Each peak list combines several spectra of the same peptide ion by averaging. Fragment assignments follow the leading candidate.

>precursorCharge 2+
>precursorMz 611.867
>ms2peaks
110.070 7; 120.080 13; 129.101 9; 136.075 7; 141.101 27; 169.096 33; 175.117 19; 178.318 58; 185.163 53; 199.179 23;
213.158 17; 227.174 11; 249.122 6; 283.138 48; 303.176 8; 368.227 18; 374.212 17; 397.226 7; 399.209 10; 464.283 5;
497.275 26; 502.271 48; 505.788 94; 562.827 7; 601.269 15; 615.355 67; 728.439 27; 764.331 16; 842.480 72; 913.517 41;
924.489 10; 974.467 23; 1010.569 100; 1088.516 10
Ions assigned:
175.117,y1
303.176,y2
374.212,y3
502.271,y4
615.355,y5
728.439,y6
842.480,y7
913.517,y8
1010.569,y9
505.788,y9(2+)
213.158,b2
497.275,y9-17(2+)
185.163,a2
141.101,int PA-28
169.096,int PA
199.179,int LI-28
227.174,int LI
283.138,int PAN
Interpretation: VLPANLIQAQR
Assignment confidence: very strong
Formula: C54H95N17O15 | Theoretical neutral mass: 1221.7194 Da | Intensity explained: 77% | Organism: Escherichia coli | Residues the ladder does not order: V1-L2

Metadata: Origin (species): Escherichia coli. Fragmentation type: HCD.